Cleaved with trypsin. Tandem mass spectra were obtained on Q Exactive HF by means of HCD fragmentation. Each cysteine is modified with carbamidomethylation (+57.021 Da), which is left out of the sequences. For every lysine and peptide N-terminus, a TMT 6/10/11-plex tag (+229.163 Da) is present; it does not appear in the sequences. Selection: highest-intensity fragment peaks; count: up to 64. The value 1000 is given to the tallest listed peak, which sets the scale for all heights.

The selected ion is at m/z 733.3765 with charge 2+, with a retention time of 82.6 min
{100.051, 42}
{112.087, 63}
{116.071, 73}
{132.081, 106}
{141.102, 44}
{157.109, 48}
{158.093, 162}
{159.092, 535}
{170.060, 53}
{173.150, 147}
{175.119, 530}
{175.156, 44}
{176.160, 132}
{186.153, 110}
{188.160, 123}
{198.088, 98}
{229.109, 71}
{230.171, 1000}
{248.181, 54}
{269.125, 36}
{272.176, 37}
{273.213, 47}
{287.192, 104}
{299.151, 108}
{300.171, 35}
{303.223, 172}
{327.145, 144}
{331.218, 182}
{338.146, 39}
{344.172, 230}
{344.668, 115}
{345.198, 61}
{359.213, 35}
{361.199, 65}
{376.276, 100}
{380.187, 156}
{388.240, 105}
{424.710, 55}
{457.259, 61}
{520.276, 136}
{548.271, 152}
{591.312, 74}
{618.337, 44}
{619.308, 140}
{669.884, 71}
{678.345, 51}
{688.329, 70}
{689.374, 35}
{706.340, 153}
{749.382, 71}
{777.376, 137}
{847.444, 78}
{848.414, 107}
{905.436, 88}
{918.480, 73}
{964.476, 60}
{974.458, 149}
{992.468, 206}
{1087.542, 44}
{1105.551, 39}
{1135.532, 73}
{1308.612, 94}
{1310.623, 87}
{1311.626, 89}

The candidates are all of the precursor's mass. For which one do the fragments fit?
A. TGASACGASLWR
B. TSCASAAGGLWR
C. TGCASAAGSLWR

TGCASAAGSLWR, choice C. Count of matched b and y ions: 10 for A, 6 for B and 17 for C.

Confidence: confident, 99%
Peak annotations: 112.09 imm R-NH3; 157.11 y1-H2O; 158.09 y1-NH3; 159.09 imm W; 175.12 y1; 230.17 whole tag; 272.18 internal LW-CO; 300.17 internal LW; 303.22 a1; 331.22 b1; 344.17 y2-NH3; 361.20 y2; 388.24 b2; 457.26 y3-NH3; 520.28 a3; 548.27 b3; 591.31 a4; 618.34 y5; 619.31 b4; 678.35 a5; 688.33 b5-H2O; 689.37 y6; 706.34 b5; 749.38 a6; 777.38 b6; 847.44 y8; 848.41 b7; 905.44 b8; 918.48 y9; 964.48 a9; 974.46 b9-H2O; 992.47 b9; 1087.54 b10-H2O; 1105.55 b10; 1135.53 y11